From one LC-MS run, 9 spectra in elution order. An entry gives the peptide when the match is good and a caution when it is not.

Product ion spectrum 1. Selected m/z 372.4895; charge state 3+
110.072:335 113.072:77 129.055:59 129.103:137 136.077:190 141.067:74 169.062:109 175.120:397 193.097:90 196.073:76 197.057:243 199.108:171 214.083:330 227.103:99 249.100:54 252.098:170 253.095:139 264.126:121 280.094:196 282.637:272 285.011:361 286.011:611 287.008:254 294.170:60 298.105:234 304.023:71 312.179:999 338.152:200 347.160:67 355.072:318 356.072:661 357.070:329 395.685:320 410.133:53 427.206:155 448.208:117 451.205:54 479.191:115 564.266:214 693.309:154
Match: none found
Observed mass: 1114.447 Da

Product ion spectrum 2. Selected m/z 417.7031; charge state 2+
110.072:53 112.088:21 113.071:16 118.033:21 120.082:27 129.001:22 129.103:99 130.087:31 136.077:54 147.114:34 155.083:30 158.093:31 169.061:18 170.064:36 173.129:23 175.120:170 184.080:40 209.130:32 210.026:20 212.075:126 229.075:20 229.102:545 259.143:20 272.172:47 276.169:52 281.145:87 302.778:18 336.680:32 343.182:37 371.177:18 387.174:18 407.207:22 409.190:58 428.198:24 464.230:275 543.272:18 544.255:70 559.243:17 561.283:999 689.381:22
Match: MPAAGTMR
Conf.: 0.45
Observed mass: 833.392 Da
Peaks accounted for:
immonium R-NH3	112.09
y1-NH3	158.09
y1	175.12
b2	229.10
y7-H2O²⁺	343.18
b4	371.18
y3	407.21
parent-NH3²⁺	409.19
b5	428.20
y4	464.23

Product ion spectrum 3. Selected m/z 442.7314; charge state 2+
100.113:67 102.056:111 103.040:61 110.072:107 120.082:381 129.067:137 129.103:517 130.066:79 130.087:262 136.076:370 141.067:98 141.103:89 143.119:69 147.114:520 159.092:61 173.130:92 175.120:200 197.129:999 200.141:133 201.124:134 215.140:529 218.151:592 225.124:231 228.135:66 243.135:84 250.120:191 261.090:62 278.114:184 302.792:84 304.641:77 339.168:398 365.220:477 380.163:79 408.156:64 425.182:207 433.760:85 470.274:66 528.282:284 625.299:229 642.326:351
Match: ELNYFAK
Conf.: 0.95
Bond coverage: 5 of 6 | Observed mass: 883.448 Da | Stretches of unproven order: E1-L2
Peaks accounted for:
a1	102.06
immonium F	120.08
y1-H2O	129.10
y1-NH3	130.09
immonium Y	136.08
y1	147.11
y2-H2O	200.14
y2-NH3	201.12
a2	215.14
y2	218.15
b2-H2O	225.12
internal LN	228.14
b2	243.14
internal NY-CO	250.12
internal NY	278.11
b3-H2O	339.17
y3	365.22
internal NYF	425.18
y4	528.28
y5-NH3	625.30
y5	642.33

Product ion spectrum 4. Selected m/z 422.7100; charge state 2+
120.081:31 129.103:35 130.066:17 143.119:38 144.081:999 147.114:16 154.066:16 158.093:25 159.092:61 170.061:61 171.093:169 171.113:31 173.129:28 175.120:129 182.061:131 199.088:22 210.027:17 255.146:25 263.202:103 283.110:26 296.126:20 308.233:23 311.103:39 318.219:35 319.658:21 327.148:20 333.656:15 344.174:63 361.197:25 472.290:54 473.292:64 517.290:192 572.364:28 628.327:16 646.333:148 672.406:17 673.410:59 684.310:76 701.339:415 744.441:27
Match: not identified
Observed mass: 843.405 Da

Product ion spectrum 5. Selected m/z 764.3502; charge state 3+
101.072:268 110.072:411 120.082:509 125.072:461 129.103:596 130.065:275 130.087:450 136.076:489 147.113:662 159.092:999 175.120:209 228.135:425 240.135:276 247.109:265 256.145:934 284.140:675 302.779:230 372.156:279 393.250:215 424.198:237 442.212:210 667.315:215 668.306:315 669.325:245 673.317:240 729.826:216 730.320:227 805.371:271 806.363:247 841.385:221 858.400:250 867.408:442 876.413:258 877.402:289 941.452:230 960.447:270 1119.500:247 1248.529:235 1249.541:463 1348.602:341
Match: not identified
Observed mass: 2290.029 Da

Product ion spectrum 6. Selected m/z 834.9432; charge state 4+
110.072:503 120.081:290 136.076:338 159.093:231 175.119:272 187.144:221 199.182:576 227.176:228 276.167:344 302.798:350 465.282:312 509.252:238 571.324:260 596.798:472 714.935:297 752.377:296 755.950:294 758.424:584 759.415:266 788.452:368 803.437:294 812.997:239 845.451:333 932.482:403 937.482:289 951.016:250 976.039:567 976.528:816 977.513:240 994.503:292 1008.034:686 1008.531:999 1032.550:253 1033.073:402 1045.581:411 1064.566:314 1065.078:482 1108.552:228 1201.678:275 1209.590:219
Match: unidentified
Observed mass: 3335.744 Da

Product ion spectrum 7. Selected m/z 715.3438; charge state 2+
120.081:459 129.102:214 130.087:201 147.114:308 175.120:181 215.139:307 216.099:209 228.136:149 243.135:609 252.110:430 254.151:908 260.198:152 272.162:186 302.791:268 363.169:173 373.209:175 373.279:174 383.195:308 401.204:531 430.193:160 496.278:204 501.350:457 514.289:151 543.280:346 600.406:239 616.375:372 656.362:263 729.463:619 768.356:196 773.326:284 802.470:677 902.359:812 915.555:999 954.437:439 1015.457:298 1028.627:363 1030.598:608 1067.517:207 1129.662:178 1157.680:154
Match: NTFLWTEFTDR
Conf.: 0.85
Bond coverage: 5 of 10 | Observed mass: 1428.673 Da | Stretches of unproven order: N1-T2, T6-D10
Peaks accounted for:
immonium F	120.08
y1	175.12
b2	216.10
b3	363.17
y6	768.36
y7	954.44
y8	1067.52
Looks chimeric with: GTIEILSDVQLIK (2+), giving y1 147.11, y2 260.20, b3 272.16, b4 401.20, b5 514.29, y7 802.47, y8 915.56, y10 1157.68

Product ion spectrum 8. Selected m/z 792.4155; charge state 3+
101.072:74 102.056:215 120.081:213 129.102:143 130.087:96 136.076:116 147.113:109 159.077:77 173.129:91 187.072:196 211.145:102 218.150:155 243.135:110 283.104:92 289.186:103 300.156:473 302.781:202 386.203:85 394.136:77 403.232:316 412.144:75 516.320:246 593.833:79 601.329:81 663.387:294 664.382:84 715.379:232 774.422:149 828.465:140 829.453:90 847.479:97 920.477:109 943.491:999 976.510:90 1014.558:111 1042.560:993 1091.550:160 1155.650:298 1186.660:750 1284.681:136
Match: no reliable match
Observed mass: 2374.225 Da

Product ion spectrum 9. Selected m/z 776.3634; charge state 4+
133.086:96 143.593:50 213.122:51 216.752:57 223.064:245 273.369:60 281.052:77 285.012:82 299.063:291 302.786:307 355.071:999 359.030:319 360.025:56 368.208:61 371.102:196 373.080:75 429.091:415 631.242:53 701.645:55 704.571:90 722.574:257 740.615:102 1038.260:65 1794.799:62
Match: unidentified
Observed mass: 3101.424 Da

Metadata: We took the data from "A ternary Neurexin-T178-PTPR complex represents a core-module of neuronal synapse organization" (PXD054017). Species listed for the study: Mus musculus and Rattus norvegicus. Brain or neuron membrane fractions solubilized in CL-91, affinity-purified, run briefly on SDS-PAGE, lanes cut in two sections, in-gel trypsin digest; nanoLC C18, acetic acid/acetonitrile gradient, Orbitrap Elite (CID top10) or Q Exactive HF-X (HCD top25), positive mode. The digesting enzyme was trypsin. The method of fragmentation was HCD.